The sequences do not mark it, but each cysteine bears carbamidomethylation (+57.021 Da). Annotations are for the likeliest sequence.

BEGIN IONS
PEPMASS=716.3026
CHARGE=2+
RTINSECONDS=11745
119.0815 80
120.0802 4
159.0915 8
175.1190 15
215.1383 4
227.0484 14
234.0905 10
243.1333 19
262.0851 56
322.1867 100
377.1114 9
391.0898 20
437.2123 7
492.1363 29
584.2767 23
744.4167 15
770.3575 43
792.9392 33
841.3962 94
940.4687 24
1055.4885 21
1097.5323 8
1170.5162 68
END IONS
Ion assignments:
ion	m/z
y1	175.12
y2	322.19
y3	437.21
y4	584.28
y5	770.36
y6	841.40
y7	940.47
y8	1055.49
y9	1170.52
b2	262.09
b3	377.11
b4	492.14
a2	234.09
int(CDD)	391.09
imm F	120.08
imm W	159.09
ID: TCDDVAWFDFR
Probability: 99%
Mods: only the fixed ones | Monoisotopic mass: 1430.5925 Da | Share of listed intensity explained: 75% | Cleavages seen: 9 of 10 | From protein: Cell division protein ZapE (zapE, Q88NA0) | Protein positions: 256-266 | Species: Pseudomonas putida | Precursor neutral mass: 1430.591 Da | Stretches of unproven order: T1-C2

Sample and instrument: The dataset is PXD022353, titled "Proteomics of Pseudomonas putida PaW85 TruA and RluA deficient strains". The sample was taken from Pseudomonas putida KT2440. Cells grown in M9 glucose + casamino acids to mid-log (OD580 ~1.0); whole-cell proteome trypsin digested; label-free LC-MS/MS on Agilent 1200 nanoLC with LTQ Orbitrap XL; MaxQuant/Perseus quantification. Sample conditions: strain: PaW85 (KT2440 isogenic); material: whole cells; genotype: truA deletion; medium: M9 glucose + casamino acids; time: mid-log phase. The digesting enzyme was trypsin. Which instrument? LTQ Orbitrap XL.